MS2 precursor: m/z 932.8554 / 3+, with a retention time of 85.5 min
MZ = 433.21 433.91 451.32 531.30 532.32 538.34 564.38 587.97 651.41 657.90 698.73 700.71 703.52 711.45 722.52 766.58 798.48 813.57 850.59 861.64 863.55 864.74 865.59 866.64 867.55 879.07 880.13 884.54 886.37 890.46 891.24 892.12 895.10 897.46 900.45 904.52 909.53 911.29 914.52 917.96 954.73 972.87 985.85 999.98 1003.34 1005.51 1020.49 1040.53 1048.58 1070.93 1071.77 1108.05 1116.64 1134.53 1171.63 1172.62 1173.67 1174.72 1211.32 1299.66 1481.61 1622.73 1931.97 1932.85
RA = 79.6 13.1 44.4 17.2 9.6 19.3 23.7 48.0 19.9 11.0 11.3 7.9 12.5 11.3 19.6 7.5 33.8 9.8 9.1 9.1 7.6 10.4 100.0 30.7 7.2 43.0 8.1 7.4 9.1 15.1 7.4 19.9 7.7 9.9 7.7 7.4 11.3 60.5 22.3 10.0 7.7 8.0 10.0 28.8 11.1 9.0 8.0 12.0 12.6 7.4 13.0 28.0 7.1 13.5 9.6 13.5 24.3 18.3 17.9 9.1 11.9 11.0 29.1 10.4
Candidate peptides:
1. [TMTpro]-AGK[TMTpro]PVIC[Trioxidation]ATQMLESM[Oxidation]IK[TMTpro] [0.85]
PTMs: a TMTpro tag on the N-terminus, a TMTpro tag on K3, trioxidation on C7, oxidation on M15 and a TMTpro tag on K17 | Molecular formula: C102[13C]21H213N23[15N]6O36S3 | Precursor mass error: +1.0 ppm | Share of listed intensity explained: 57% | Cleavages seen: 13 of 16 | Protein's organism: Homo sapiens | Measured neutral mass: 2795.544 Da
Ions assigned: y1 (451.32), y2 (564.38), y3 (711.45), y4 (798.48), y6 (1040.53), y7 (1171.63), y8 (1299.66), y9^2 (700.71), y11 (1622.73), y13^2 (917.96), y14 (1931.97), y16^2 (1211.32), b3 (865.59), b5^2 (531.30), b6^2 (587.97), b8^2 (698.73), b10^2 (813.57), b11^2 (879.07), b13^2 (999.98), b15-18^2 (1108.05), b2 or b3^2 (433.21), b16^2 or y15-18^2 (1173.67), b3 iso1 (866.64), y14 iso1 (1932.85)

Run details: The origin of the sample is Homo sapiens. Experimental condition: material: retina (macular punch inferior to fovea); mixed in multiplex: post-mortem interval 12 h and 18 h, 7 donors; fraction: high pH fraction 32% acetonitrile. The digesting enzyme was trypsin. Fragment spectra were generated by CID and measured on Orbitrap Eclipse. Expect fragment mass errors of up to 0.5 m/z.